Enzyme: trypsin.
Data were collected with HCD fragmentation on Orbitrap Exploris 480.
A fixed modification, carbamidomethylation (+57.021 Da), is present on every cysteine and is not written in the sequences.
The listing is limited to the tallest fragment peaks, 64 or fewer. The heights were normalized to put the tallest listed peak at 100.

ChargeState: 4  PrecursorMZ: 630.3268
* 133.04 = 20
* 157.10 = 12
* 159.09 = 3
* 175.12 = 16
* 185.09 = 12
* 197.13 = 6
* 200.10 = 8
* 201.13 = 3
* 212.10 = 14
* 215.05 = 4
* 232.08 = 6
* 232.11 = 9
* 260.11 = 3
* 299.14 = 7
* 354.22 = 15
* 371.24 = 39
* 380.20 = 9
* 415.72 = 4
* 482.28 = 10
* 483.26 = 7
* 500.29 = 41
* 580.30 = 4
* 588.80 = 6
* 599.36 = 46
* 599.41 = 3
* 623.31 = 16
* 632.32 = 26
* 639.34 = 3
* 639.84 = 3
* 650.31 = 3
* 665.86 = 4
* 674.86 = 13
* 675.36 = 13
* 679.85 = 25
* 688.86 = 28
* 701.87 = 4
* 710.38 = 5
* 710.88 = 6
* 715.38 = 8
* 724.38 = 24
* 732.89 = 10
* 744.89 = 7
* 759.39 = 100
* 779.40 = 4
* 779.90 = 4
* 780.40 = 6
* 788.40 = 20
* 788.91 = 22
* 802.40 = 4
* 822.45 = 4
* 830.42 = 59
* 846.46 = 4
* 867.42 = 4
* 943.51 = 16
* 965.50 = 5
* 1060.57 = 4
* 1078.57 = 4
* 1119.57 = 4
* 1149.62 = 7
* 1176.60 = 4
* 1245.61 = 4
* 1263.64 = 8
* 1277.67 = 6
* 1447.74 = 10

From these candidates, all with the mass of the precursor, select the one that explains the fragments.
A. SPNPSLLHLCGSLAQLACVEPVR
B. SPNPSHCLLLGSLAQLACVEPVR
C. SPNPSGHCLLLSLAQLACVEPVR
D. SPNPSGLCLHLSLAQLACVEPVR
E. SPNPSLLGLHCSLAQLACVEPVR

Candidate A, SPNPSLLHLCGSLAQLACVEPVR.

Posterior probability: 0.99
Ions assigned:
* 175.12 = y(1)+
* 371.24 = y(3)+
* 500.29 = y(4)+
* 599.36 = y(5)+
* 759.39 = y(6)+
* 380.20 = y(6)++
* 830.42 = y(7)+
* 415.72 = y(7)++
* 943.51 = y(8)+
* 780.40 = y(14)++
* 185.09 = b(2)+
* 299.14 = b(3)+
* 846.46 = b(8)+
* 1119.57 = b(10)+
* 1176.60 = b(11)+
* 588.80 = b(11)++
* 632.32 = b(12)++
* 688.86 = b(13)++
* 1447.74 = b(14)+
* 724.38 = b(14)++
* 788.40 = b(15)++
* 354.22 = y(3)-NH3+
* 482.28 = y(4)-H2O+
* 483.26 = y(4)-NH3+
* 1245.61 = b(12)-H2O+
* 623.31 = b(12)-H2O++
* 679.85 = b(13)-H2O++
* 715.38 = b(14)-H2O++
* 779.40 = b(15)-H2O++
* 779.90 = b(15)-NH3++
* 157.10 = a(2)+
* 197.13 = int(PV)
* 200.10 = int(AQ)
* 201.13 = int(SL)
* 212.10 = int(PN)
* 232.08 = int(AC)
* 232.11 = int(CV-CO)
* 260.11 = int(CV)
* 133.04 = imm C(cam)
* 788.91 = b(15)++ 13C